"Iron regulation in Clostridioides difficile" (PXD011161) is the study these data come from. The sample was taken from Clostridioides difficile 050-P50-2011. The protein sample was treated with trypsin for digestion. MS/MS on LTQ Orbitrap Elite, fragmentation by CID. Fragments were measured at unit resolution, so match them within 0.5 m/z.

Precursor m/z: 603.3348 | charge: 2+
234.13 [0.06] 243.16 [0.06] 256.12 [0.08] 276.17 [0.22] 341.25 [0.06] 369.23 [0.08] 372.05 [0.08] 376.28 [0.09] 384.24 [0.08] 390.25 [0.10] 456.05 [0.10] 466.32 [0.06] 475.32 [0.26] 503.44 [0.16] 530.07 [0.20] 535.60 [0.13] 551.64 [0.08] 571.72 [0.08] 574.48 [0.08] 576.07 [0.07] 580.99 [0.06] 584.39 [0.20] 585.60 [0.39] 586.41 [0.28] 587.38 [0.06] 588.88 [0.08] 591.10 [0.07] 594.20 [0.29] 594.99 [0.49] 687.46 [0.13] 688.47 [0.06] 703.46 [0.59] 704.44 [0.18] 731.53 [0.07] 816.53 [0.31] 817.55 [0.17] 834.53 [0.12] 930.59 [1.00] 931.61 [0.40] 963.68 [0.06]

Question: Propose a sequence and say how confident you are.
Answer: FKNLVEVNSR
Posterior probability: 99%

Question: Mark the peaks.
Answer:
  276.17 b2+
  376.28 y3+
  390.25 b3+
  475.32 y4+
  503.44 b4+
  530.07 y9++
  574.48 a5+
  584.39 b5-H2O+
  703.46 y6+
  704.44 y6+ M+1
  731.53 b6+
  816.53 y7+
  817.55 y7+ M+1
  930.59 y8+
  931.61 y8+ M+1

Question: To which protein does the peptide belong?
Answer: Small ribosomal subunit protein uS4 (rpsD, Q18CI6), residues 157 to 166.

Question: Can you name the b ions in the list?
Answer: b2, b3, b4 and b6.